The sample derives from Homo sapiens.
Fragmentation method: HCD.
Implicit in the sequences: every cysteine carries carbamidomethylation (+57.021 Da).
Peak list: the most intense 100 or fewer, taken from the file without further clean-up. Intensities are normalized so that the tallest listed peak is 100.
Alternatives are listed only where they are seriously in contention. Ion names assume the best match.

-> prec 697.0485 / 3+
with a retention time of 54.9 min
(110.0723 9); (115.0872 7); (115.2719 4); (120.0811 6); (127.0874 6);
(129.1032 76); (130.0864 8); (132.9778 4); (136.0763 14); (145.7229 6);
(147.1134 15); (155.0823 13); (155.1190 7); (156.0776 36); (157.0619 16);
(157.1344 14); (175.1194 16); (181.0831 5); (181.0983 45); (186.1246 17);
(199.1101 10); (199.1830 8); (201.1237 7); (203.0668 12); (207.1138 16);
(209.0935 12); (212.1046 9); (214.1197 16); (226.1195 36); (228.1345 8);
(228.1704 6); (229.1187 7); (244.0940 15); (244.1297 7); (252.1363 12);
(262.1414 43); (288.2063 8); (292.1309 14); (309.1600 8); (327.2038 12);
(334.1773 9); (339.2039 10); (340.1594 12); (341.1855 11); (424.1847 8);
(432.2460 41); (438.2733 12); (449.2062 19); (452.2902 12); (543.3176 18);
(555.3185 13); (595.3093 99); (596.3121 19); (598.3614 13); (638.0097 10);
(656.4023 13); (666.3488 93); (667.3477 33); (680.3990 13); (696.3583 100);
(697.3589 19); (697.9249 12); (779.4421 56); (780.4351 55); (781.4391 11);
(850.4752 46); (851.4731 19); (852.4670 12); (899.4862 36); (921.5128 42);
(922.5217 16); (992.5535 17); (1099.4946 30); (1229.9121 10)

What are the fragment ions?
147.1134 y1; 262.1414 y2; 432.2460 y4; 595.3093 y5; 666.3488 y6; 779.4421 y7; 850.4752 y8; 921.5128 y9; 992.5535 y10; 543.3176 b4; 656.4023 b5; 899.4862 b7; 129.1032 y1-H2O; 130.0864 y1-NH3; 244.1297 y2-H2O; 115.0872 a1; 181.0983 int(PT-H2O); 199.1101 int(PT); 201.1237 int(LD-CO); 214.1197 int(AAA); 228.1345 int(IN); 229.1187 int(LD); 244.0940 int(NE); 292.1309 int(AYG); 327.2038 int(AAAI); 334.1773 int(YGL); 341.1855 int(PTAA); 449.2062 int(YGLD); 136.0763 imm. Y; 596.3121 y5 isotope; 667.3477 y6 isotope; 851.4731 y8 isotope; 922.5217 y9 isotope

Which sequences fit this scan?
[+43.0058]-VMRIINEPTAAAIAYGLDK (99%)

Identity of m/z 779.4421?
For m/z 779.4421, the assignment is y7: the last 7 residues (IAYGLDK), charge 1+.

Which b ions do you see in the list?
b4, b5 and b7.

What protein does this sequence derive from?
Endoplasmic reticulum chaperone BiP (HSPA5, P11021), residues 195 to 213.

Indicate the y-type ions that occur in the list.
y1, y2, y4, y5, y6, y7, y8, y9 and y10.